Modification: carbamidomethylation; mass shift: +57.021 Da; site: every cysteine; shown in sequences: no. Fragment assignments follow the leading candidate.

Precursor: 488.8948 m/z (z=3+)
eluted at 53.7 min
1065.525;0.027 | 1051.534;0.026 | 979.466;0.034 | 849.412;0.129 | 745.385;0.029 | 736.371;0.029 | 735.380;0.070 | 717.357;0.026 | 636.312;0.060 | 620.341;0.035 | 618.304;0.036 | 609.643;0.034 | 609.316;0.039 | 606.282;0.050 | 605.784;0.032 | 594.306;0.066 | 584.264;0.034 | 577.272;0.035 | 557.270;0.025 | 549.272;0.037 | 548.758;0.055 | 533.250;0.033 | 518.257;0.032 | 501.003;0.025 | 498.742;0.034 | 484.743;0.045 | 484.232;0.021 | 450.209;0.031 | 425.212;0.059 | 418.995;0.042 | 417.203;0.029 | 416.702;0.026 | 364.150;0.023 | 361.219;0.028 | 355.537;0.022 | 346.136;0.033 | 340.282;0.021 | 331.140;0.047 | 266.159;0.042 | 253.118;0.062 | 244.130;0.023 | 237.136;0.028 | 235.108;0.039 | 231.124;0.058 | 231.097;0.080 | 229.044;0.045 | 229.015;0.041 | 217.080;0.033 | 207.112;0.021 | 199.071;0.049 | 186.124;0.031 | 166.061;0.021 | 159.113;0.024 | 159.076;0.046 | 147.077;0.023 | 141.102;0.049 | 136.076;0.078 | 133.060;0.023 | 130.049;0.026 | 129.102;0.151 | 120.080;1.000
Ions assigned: 120.080 is imm F; 159.076 is internal AS; 199.071 is internal SE-H2O; 217.080 is internal SE; 235.108 is y_2-H2O; 253.118 is y_2; 266.159 is b_2; 364.150 is y_3-H2O; 416.702 is b_8-NH3(2+); 425.212 is b_8(2+); 498.742 is b_9(2+); 533.250 is b_10-H2O(2+); 549.272 is b_5; 584.264 is internal PDASVN; 618.304 is b_6-H2O; 636.312 is b_6; 717.357 is b_7-H2O; 735.380 is b_7; 849.412 is b_8; 979.466 is b_9-NH3; 1065.525 is b_10-H2O
First choice: KHPDASVNFSEFS
Reliability: confident
Modifications: none | Molecular formula: C65H93N17O22 | Calculated mass: 1463.6681 Da | Mass error: -3.8 ppm | Bond coverage: 7 of 12 | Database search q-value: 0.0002 | From protein: High mobility group protein B1 (HMGB1, P09429) | Position in protein: 30-42 | Species: Homo sapiens | Measured neutral mass: 1463.663 Da | Stretches of unproven order: K1-H2, P3-A5, S10-E11, F12-S13

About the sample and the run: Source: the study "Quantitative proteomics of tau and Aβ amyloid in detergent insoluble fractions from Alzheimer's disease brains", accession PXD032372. This one is from Homo sapiens. Sample conditions: material: frontal cortex; clinical group: Alzheimer's disease. Protein digestion was performed with Lys-N. Fragment spectra were generated by HCD and measured on Orbitrap Eclipse.